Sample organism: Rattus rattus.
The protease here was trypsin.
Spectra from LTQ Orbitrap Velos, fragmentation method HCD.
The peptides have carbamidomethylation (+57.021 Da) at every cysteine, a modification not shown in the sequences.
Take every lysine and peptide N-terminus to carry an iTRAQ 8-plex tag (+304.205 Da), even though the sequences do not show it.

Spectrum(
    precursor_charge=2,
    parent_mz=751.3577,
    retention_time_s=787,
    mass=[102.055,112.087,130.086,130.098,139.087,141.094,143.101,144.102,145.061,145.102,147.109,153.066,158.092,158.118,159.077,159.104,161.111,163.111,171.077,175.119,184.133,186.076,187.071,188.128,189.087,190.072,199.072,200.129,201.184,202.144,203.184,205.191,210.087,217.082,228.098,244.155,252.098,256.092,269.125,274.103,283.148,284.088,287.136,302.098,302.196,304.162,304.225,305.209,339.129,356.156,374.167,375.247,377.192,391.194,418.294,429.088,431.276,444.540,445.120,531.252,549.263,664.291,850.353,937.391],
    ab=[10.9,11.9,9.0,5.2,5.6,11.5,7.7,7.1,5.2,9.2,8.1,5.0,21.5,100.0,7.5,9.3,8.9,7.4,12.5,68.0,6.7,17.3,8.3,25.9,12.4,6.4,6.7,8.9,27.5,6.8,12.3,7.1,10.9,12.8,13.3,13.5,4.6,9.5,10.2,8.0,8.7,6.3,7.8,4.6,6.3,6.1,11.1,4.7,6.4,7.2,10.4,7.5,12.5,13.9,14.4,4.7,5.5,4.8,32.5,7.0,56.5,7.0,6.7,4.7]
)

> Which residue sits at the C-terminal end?
R, arginine.

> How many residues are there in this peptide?
Residues: 11.

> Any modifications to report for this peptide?
Affirmative: oxidation on M2.

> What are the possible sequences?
{"LM[Oxidation]SGEDGTSER": 0.99}

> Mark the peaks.
102.055 immonium E
112.087 immonium R-17
158.092 y1-17
175.119 y1
256.092 SGE-18 internal
274.103 SGE internal
284.088 GED-18 internal
287.136 y2-17
302.098 GED internal
304.162 y2
305.209 cleaved tag
374.167 y3-17
391.194 y3
418.294 b1
531.252 y5-18
549.263 y5
664.291 y6
850.353 y8
937.391 y9